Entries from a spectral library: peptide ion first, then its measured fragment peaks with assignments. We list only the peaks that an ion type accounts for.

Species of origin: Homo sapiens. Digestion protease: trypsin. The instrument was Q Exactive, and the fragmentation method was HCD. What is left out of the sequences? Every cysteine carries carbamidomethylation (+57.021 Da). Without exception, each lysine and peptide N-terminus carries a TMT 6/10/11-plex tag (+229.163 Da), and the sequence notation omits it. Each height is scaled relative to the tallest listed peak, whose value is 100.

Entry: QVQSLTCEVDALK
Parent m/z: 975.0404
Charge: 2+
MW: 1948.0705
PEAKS
230.170	94 "intact tag"
262.085	4 "int(TC)"
290.080	4 "int(CE)"
330.234	33 "a(1)"
358.229	100 "b(1)"
376.276	77 "y(1)"
391.128	4 "int(TCE)"
429.302	17 "a(2)"
457.297	50 "b(2)"
489.360	29 "y(2)"
504.178	3 "int(CEVD)"
557.360	11 "a(3)"
560.397	92 "y(3)"
585.356	49 "b(3)"
644.393	9 "a(4)"
654.380	7 "b(4)-H2O"
672.388	39 "b(4)"
675.424	22 "y(4)"
757.477	9 "a(5)"
767.462	7 "b(5)-H2O"
774.492	16 "y(5)"
785.472	25 "b(5)"
858.523	4 "a(6)"
885.526	3 "y(6)-H2O"
886.520	19 "b(6)"
903.538	12 "y(6)"
966.036	11 "parent-H2O++"
1018.556	7 "a(7)"
1046.550	11 "b(7)"
1063.565	15 "y(7)"
1147.594	4 "y(8)-NH3"
1164.612	23 "y(8)"
1175.592	21 "b(8)"
1246.670	3 "a(9)"
1274.660	10 "b(9)"
1277.694	11 "y(9)"
1346.715	3 "y(10)-H2O"
1364.727	16 "y(10)"
1372.667	5 "b(10)-NH3"
1389.688	35 "b(10)"
1460.723	12 "b(11)"
1475.770	7 "y(11)-NH3"
1492.788	12 "y(11)"
1573.815	9 "b(12)"
1591.857	15 "y(12)"
//
Estimated probability: 99%

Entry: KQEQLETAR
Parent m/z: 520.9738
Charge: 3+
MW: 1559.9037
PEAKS
158.092	28 "y(1)-NH3"
175.119	95 "y(1)"
229.130	12 "y(2)-NH3"
230.170	100 "intact tag"
246.156	11 "y(2)"
294.217	18 "b(1)++"
347.204	31 "y(3)"
358.247	20 "b(2)++"
422.768	49 "b(3)++"
476.246	10 "y(4)"
486.798	90 "b(4)++"
514.967	11 "parent-H2O+++"
515.301	15 "parent-NH3+++"
543.339	41 "b(5)++"
589.331	29 "y(5)"
607.860	77 "b(6)++"
649.378	28 "b(7)-H2O++"
658.386	12 "b(7)++"
658.888	15 "b(7)++ M+1"
717.389	26 "y(6)"
846.430	14 "y(7)"
972.583	9 "b(4)"
974.491	19 "y(8)"
//
Estimated probability: 99%